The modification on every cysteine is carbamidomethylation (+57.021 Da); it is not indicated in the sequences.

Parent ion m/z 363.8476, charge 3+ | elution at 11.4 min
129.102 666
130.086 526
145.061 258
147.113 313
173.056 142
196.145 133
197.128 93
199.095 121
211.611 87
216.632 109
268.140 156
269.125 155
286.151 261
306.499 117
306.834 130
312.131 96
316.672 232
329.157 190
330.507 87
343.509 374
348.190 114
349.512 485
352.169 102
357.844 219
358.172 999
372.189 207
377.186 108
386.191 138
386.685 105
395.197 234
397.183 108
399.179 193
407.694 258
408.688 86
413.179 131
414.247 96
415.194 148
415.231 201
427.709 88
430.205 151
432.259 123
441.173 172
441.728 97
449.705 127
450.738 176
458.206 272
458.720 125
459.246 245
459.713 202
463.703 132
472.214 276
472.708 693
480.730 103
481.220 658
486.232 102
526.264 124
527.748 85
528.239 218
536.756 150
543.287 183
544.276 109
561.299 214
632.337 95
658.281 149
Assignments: {"147.113": "y1 +K", "432.259": "y3 +RE", "216.632": "y3^2+", "561.299": "y4 +E", "632.337": "y5 +A", "316.672": "y5^2+", "459.246": "y7^2+ +RE", "306.499": "y7^3+", "173.056": "b1 +[+43.0058]-E", "329.157": "b2 +R", "458.206": "b3 +E", "658.281": "b5 +AE", "407.694": "b6^2+ +R", "472.214": "b7^2+ +E", "129.102": "y1-18", "130.086": "y1-17", "414.247": "y3-18", "415.231": "y3-17", "543.287": "y4-18", "544.276": "y4-17", "372.189": "y6-18^2+", "312.131": "b2-17", "441.173": "b3-17", "399.179": "b6-17^2+", "463.703": "b7-17^2+", "145.061": "a1", "430.205": "a3", "357.844": "parent-18^3+", "358.172": "parent-17^3+", "268.140": "internal RE-18", "286.151": "internal RE", "397.183": "internal ERE-18", "415.194": "internal ERE", "486.232": "internal REAE", "306.834": "y7^3+ iso1"}
First choice: [+43.0058]-EREAEREK (85%); or something unlisted (15%)
PTMs: carbamylation on the N-terminus
Chemical formula: C42H72N16O18
Monoisotopic mass: 1088.5210 Da
Precursor mass error: -0.1 ppm
Cleavages seen: 7 of 7
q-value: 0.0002
Protein: Splicing factor, arginine/serine-rich 15 isoform X1 (LOC113505932, A0A7E5WVQ1)
Residues the ladder does not order: none

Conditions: The sample under study is from Trichoplusia ni. Experimental condition: strain: High Five cells; material: purified recombinant human UBR4/KCMF1/CALM1 complex with copurified insect proteins; extract: HisTrap affinity and size-exclusion purification. The peptides result from digestion with trypsin. The peptide ions were fragmented by HCD; the mass spectrometer was Orbitrap Exploris 480.